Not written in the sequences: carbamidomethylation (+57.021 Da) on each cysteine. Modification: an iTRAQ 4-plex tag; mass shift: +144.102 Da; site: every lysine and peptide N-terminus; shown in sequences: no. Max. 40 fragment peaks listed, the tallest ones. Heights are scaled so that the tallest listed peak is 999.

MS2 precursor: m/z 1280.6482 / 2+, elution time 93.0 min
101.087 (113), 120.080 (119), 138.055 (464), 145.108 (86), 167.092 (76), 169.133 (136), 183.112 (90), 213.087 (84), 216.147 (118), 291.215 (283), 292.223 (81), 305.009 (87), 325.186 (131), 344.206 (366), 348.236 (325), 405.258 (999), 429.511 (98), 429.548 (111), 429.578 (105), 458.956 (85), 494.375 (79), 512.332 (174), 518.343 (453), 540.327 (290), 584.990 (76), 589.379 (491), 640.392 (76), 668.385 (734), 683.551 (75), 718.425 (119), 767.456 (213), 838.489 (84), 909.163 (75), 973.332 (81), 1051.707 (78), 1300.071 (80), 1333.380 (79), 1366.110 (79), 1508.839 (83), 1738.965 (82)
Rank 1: AQPVQVAEGSEPDGFWEALGGK
ID confidence: confident
Modified residues: only the fixed ones
Formula: C109[13C]6H174N28[15N]2O36
Theoretical neutral mass: 2559.2849 Da
Error: -1.2 ppm
Intensity explained: 69%
Bonds covered: 12 of 21
Protein's organism: Homo sapiens
Neutral mass: 2559.282 Da
Peak assignments: imm F = 120.080, tag ion = 145.108, int(PD) = 213.087, b1 = 216.147, y1 = 291.215, int(QPV) = 325.186, b2 = 344.206, y2 = 348.236, y3 = 405.258, a4 = 512.332, y4 = 518.343, b4 = 540.327, y5 = 589.379, a5 = 640.392, b5 = 668.385, y6 = 718.425, b6 = 767.456, b7 = 838.489

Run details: Species sampled: Homo sapiens. Experimental condition: material: brain vessel tissue; groups in itraq mix: control and three intracranial aneurysm subgroups (pooled). Digestion was done with trypsin. Mass spectrometer LTQ Orbitrap, fragmentation HCD.